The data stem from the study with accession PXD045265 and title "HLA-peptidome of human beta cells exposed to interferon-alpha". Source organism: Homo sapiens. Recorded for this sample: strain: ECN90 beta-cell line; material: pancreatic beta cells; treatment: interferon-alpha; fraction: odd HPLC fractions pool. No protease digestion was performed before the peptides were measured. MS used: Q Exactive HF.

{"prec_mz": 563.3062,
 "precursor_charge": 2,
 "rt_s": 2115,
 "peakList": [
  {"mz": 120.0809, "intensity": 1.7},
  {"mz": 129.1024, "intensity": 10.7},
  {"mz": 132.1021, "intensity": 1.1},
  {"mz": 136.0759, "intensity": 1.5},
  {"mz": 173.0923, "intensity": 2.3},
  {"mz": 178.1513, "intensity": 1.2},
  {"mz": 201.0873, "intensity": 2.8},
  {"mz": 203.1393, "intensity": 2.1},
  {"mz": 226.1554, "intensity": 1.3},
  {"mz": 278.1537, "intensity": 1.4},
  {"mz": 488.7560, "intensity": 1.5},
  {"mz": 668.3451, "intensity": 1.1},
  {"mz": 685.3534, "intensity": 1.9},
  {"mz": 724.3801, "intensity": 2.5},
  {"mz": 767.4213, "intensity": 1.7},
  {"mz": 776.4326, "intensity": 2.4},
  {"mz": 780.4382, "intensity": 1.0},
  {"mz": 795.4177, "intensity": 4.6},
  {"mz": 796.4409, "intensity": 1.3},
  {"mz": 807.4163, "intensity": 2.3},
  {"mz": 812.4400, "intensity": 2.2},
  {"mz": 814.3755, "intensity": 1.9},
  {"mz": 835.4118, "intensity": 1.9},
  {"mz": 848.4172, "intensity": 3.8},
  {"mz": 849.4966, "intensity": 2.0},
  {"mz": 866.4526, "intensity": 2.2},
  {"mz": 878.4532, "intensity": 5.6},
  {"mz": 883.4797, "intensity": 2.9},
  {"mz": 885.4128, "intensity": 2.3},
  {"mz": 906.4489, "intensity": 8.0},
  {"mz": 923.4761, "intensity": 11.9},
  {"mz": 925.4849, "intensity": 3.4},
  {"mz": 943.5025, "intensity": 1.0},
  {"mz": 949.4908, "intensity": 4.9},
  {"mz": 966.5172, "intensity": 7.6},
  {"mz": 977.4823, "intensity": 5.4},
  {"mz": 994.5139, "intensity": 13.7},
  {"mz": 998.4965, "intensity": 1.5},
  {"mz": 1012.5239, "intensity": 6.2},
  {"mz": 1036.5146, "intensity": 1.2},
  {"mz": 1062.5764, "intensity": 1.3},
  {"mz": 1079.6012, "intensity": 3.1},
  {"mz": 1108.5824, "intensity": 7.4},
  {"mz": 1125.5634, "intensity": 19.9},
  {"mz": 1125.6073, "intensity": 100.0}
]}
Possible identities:
  FERKYAQAI, 99%
Monoisotopic mass: 1124.5978 Da | Precursor error: +0.0 ppm | Bond coverage: 5 of 8 | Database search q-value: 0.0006 | Species: Homo sapiens | Measured neutral mass: 1124.598 Da
Ion assignments: 1125.6073 is precursor, 994.5139 is b8, 923.4761 is b7, 906.4489 is b7-17, 966.5172 is a8, 977.4823 is b8-17, 795.4177 is b6, 724.3801 is b5, 203.1393 is y2, 849.4966 is y7, 767.4213 is a6, 120.0809 is imm(F), 488.7560 is b8-18(2+), 136.0759 is imm(Y), 132.1021 is y1
Apparently also in the isolation window: AEEKLNYKM (2+), giving 201.0873 is b2, 278.1537 is y2, 668.3451 is y5, 685.3534 is b6, 796.4409 is y6, 848.4172 is b7, 925.4849 is y7